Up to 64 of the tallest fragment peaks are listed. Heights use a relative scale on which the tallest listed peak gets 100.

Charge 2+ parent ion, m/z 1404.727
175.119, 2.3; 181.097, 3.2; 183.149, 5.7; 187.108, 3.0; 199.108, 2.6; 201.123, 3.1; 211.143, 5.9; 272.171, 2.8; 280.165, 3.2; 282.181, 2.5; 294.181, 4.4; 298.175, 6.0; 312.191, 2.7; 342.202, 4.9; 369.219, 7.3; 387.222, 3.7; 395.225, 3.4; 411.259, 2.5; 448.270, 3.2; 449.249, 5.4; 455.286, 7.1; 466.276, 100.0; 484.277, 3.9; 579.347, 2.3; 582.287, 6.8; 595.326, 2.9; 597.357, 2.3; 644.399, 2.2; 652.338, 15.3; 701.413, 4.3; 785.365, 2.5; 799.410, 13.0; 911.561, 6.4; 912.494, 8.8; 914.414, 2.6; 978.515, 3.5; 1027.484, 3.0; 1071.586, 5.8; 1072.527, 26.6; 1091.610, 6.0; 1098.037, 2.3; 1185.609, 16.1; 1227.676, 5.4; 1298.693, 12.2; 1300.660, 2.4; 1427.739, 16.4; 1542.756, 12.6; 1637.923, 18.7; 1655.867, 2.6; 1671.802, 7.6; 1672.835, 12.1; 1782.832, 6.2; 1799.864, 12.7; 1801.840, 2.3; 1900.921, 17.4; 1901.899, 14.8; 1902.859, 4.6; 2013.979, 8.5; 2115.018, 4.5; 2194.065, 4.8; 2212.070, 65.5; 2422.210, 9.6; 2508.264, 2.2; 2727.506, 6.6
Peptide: LSVSPLPTLTQEDELLC[+57.0215]LFGEPPPR
Estimated confidence: 0.99
Order not fixed by the main ion series: L1-S2, V3-S4
Labelled peaks:
ion	m/z
y1	175.12
PT-H2O internal	181.10
PL-CO internal	183.15
SV internal	187.11
PT internal	199.11
b2	201.12
PL internal	211.14
y2	272.17
SPL-H2O internal	280.17
b3-H2O	282.18
LPT-H2O internal	294.18
SPL internal	298.18
LPT internal	312.19
y3	369.22
b4	387.22
SPLP internal	395.23
y4-NH3	449.25
y4	466.28
b5	484.28
b6-H2O	579.35
y5	595.33
b6	597.36
y6	652.34
y7	799.41
y8	912.49
y9	1072.53
y19-NH3^2+	1098.04
y10	1185.61
y11	1298.69
y12	1427.74
y13	1542.76
y14	1671.80
y15-NH3	1782.83
y15	1799.86
y16	1900.92
y17	2013.98
y18	2115.02
y19-H2O	2194.07
y19	2212.07
y21	2422.21

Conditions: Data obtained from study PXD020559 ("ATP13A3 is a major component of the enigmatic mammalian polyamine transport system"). This sample is of Cricetulus griseus origin. Recorded for this sample: strain: CHO cells; material: cells; extract: membrane fraction. Proteins were cut into peptides with trypsin. For these measurements the instrument was Q Exactive HF. Charge deconvolution was applied to those fragments whose charge was readable.